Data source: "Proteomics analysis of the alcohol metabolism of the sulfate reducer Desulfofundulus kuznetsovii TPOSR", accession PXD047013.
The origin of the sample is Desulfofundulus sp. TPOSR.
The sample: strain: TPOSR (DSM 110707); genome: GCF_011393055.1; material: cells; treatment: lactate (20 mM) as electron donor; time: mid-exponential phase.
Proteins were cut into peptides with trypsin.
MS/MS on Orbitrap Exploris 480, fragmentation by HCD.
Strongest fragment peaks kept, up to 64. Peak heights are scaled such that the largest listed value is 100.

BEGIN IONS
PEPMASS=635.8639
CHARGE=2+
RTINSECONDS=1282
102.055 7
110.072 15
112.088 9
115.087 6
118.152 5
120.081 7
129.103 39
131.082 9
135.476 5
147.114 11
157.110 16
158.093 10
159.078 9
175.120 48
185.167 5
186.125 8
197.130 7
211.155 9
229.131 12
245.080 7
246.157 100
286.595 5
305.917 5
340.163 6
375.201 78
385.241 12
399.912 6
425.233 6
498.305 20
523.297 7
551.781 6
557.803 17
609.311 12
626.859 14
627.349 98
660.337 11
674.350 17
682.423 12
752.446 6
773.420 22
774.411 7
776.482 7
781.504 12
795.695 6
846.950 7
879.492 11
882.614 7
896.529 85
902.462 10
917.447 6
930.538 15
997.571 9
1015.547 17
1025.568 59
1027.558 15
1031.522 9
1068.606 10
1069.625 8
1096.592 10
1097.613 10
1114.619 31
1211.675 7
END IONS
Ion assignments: 102.055: immonium E; 112.088: immonium R-NH3; 157.110: y1-H2O; 158.093: y1-NH3; 175.120: y1; 229.131: y2-NH3; 245.080: int. DE; 246.157: y2; 375.201: y3; 498.305: b4; 626.859: prec-H2O++; 627.349: prec-NH3++; 660.337: y6; 682.423: b6; 773.420: y7; 781.504: b7; 879.492: b8-NH3; 896.529: b8; 902.462: y8; 997.571: a9; 1015.547: y9; 1025.568: b9; 1068.606: a10; 1096.592: b10; 1114.619: y10
First choice: RVLELAVDEAR
Posterior probability: 99%
PTMs: none | Theoretical neutral mass: 1269.7041 Da | Precursor mass error: +7.2 ppm | Backbone bonds with an ion: 10 of 10 | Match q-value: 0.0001 | Order taken from the database: none